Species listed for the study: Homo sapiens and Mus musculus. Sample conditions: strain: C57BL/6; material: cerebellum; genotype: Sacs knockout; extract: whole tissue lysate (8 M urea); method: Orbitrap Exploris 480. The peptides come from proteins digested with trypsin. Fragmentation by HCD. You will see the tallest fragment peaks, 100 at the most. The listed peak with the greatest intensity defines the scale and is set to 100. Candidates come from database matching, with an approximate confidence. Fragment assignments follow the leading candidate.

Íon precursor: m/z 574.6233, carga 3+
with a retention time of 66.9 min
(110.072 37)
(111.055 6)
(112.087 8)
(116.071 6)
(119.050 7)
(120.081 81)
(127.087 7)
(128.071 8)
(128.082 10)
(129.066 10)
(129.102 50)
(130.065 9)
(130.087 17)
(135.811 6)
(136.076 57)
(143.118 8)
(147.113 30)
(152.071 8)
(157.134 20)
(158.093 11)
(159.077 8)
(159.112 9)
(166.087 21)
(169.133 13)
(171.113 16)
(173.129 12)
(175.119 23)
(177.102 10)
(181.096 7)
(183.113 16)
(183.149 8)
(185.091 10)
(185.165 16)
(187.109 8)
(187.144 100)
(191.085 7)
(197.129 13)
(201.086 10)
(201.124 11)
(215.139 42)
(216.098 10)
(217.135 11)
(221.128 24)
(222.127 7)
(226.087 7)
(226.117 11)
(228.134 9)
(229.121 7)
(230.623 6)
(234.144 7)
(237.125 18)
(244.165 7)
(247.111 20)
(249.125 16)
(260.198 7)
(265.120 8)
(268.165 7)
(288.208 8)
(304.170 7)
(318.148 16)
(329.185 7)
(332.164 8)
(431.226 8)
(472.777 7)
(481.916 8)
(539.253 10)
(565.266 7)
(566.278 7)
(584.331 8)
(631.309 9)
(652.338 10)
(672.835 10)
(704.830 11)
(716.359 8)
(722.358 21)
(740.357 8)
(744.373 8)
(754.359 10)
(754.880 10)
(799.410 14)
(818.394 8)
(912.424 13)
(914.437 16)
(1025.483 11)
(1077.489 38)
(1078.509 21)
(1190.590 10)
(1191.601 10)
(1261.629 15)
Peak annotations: 187.144: a2, 120.081: F immonium, 136.076: Y immonium, 129.102: y1-H2O, 215.139: b2, 1077.489: y8, 147.113: y1, 130.087: y1-NH3, 914.437: y7, 318.148: internal-VM[Oxidation]A, 1261.629: y10, 799.410: y6, 197.129: b2-H2O, 704.830: y11^2+, 539.253: y8^2+, 1191.601: y9 isotope, 672.835: y11-CH4SO^2+, 652.338: y5, 754.359: y12^2+, 1190.590: y9, 631.309: y10^2+, 332.164: internal-M[Oxidation]AI, 112.087: R-NH3 immonium, 234.144: y2
Proposed peptides:
1. TLVM[Oxidation]AIYDFDRFSK	99%
Modified residues: oxidation on M4; Formula: C79H120N18O23S; Calculated mass: 1720.8494 Da; Mass error: -0.8 ppm; Explained intensity: 46%; Bonds covered: 10 of 13; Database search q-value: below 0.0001; Stretches of unproven order: T1-L2, D10-F12